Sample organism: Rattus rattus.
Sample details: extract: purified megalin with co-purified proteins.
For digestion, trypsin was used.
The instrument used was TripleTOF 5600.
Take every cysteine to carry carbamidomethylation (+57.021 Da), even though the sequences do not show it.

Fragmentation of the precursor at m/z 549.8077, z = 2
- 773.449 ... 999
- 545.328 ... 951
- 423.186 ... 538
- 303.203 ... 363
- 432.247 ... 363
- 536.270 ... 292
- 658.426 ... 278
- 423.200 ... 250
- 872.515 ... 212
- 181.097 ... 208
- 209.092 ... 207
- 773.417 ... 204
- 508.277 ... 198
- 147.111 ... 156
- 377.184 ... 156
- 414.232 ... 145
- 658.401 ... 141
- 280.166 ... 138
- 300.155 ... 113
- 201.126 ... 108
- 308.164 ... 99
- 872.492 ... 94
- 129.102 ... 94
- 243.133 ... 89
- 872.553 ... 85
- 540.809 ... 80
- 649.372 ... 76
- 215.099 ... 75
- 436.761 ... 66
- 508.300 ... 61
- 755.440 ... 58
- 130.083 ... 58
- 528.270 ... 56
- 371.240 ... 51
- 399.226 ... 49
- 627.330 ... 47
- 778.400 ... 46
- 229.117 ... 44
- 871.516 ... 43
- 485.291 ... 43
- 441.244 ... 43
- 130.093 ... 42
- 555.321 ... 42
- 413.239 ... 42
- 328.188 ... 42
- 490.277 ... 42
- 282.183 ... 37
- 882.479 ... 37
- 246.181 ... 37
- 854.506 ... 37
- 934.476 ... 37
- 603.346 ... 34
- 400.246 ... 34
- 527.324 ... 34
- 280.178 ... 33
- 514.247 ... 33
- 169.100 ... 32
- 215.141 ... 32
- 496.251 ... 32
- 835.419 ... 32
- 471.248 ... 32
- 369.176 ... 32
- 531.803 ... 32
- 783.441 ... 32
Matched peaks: 147.11 (y(1)), 246.18 (y(2)), 303.20 (y(3)), 432.25 (y(4)), 545.33 (y(5)), 658.40 (y(6)), 773.45 (y(7)), 872.52 (y(8)), 436.76 (y(8) 2+), 485.29 (y(9) 2+), 129.10 (y(1)-H2O), 414.23 (y(4)-H2O), 527.32 (y(5)-H2O), 755.44 (y(7)-H2O), 854.51 (y(8)-H2O), 209.09 (b(2)-H2O), 308.16 (b(3)-H2O), 423.19 (b(4)-H2O), 536.27 (b(5)-H2O), 778.40 (b(7)-H2O), 835.42 (b(8)-H2O), 934.48 (b(9)-H2O), 540.81 (parent-H2O 2+), 215.14 (IE-CO internal), 229.12 (DI internal), 243.13 (IE internal), 300.16 (IEG internal), 328.19 (VDI internal), 399.23 (IEGV internal), 413.24 (IIEG internal), 471.25 (DIIE internal)
Matches:
1. EPVDIIEGVK (prob. 99%)
PTMs: none; Error: +3.6 ppm; Share of listed intensity explained: 67%